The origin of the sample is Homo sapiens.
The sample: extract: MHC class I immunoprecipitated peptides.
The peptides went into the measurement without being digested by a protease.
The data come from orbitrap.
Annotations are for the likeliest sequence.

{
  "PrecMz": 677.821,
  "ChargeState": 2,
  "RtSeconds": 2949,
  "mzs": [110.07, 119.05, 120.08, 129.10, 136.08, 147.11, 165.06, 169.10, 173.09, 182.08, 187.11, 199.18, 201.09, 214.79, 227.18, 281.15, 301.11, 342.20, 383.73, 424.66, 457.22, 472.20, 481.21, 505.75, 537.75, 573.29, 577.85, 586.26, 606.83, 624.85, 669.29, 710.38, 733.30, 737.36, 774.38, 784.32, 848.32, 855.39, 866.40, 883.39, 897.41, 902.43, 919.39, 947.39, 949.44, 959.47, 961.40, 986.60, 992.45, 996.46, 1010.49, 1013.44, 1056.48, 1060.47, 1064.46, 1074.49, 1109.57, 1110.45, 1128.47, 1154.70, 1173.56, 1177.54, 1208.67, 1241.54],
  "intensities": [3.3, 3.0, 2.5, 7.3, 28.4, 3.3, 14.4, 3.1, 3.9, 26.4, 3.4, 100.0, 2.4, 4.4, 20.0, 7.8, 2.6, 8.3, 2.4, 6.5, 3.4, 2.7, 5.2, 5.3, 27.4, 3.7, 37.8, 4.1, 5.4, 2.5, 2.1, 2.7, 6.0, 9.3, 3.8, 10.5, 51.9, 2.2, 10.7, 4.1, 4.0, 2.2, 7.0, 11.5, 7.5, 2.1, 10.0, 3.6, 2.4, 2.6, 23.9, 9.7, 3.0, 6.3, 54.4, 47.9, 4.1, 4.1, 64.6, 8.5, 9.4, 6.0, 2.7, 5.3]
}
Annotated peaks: y1 at 182.08, y2 at 281.15, y6 at 737.36, y7 at 866.40, y8 at 1013.44, y9 at 1128.47, y10 at 1241.54, b2 at 227.18, b3 at 342.20, b6 at 774.38, b7 at 902.43, b8 at 959.47, b9 at 1074.49, b9(2+) at 537.75, b10 at 1173.56, y8-64 at 949.44, y9-64 at 1064.46, y9-18 at 1110.45, b6-64 at 710.38, b9-64 at 1010.49, b9-18 at 1056.48, a2 at 199.18, internal QGD at 301.11, internal RQGD at 457.22, imm(Y) at 136.08
Matches:
1. LIDM[Oxidation]ERQGDVY: near certain
Modifications: oxidation on M4
Intensity explained: 64%
Backbone bonds with an ion: 10 of 10
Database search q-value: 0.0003
Source protein: Double-stranded RNA-specific adenosine deaminase (ADAR, P55265)
Location: 334-344
Taxon: Homo sapiens
Residues whose order the peaks leave open: none